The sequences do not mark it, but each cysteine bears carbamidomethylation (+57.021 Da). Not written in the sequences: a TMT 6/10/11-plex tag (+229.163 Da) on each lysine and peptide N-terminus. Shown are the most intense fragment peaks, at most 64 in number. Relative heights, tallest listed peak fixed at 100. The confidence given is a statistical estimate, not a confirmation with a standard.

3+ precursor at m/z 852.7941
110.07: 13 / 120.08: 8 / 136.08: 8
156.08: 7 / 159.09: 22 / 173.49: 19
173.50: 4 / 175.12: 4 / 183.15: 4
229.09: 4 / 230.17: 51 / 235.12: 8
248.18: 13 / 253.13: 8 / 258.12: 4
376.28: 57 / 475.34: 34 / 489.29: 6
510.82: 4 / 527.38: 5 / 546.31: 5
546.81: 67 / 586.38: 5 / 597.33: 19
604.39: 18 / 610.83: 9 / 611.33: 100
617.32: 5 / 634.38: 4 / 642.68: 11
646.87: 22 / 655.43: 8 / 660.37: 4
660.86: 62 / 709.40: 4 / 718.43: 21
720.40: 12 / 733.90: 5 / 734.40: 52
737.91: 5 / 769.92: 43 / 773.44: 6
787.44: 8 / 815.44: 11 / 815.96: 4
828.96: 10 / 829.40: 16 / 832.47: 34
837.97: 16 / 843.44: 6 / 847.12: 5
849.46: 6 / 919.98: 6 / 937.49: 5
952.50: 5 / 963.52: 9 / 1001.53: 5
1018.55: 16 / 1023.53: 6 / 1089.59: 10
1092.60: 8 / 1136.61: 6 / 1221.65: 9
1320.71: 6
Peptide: FKNEDEVFAWNNEVK
Match confidence: secure
Formula: C109[13C]12H181N24[15N]3O33; Theoretical neutral mass: 2555.3629 Da; Precursor error: -0.9 ppm; Intensity explained: 68%; Cleavages seen: 11 of 14; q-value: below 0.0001; Residues whose order the peaks leave open: F1-E4
Fragment annotation: 376.28 [y1 +K], 475.34 [y2 +V], 604.39 [y3 +E], 718.43 [y4 +N], 832.47 [y5 +N], 1018.55 [y6 +W], 1089.59 [y7 +A], 489.29 [b4 2+], 1092.60 [b5 +D], 546.81 [b5 2+], 1221.65 [b6 +E], 611.33 [b6 2+], 1320.71 [b7 +V], 660.86 [b7 2+], 734.40 [b8 2+ +F], 769.92 [b9 2+ +A], 919.98 [b11 2+ +WN], 586.38 [y3-H2O], 815.44 [y5-NH3], 1001.53 [y6-NH3], 847.12 [parent-NH3 3+], 229.09 [int. NN], 258.12 [int. AW], 120.08 [imm. F], 159.09 [imm. W], 230.17 [intact tag]
Looks chimeric with: ILAQM[Oxidation]TGTEYMQDPDEEALR, charge 3, m/z 852.74; its peaks: 175.12 [y1], 527.38 [b3], 617.32 [y5], 655.43 [b4], 829.40 [y7]

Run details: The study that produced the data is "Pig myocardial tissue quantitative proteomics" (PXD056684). The sample was obtained from Sus scrofa domesticus. The study asks how low cumulative doses of doxorubicin affect the myocardium of pigs with pre-existing left ventricular pressure overload from aortic banding. Sixteen pigs were split into control, doxorubicin, banding and banding plus doxorubicin groups, and the heart tissue was analysed by TMT10plex quantitative proteomics, with groups mixed within each multiplex run. Conditions of this sample: strain: Large White; material: myocardial tissue. The proteins underwent trypsin digestion. Instrument and fragmentation method: Orbitrap Fusion, HCD.